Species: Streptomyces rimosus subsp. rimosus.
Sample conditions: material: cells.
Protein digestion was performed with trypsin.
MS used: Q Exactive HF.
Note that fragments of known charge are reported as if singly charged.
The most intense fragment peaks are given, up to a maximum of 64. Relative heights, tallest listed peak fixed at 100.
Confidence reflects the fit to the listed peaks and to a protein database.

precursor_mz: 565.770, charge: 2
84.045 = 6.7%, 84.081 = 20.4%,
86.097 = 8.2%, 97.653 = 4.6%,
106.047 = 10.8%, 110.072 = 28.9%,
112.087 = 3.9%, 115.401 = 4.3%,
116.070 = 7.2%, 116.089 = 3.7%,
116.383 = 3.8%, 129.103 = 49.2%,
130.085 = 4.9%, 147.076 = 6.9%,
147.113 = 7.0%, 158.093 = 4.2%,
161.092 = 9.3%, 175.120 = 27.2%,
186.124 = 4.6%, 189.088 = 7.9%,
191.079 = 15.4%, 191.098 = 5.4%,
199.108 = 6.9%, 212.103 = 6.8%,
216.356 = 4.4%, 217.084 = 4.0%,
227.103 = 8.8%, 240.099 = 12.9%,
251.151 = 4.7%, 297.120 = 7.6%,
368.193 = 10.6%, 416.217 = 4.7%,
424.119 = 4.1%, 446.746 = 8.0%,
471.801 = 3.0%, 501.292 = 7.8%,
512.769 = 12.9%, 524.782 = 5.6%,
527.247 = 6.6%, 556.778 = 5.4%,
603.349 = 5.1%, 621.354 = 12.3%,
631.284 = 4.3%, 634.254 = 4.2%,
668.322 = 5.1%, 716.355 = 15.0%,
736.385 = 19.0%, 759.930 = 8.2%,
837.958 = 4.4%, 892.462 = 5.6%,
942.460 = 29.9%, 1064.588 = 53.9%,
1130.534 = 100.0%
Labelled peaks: 84.05 -> immonium E-H2O | 84.08 -> immonium K-NH3 | 147.08 -> y1+ | 161.09 -> a2+ | 189.09 -> b2+ | 416.22 -> y4+ | 716.36 -> y7+ | 942.46 -> y9+ | 1130.53 -> prec+
Putative IDs:
1) TSPEDGKPTAQ 45%
2) another sequence or form 55%
Measured neutral mass: 1129.525 Da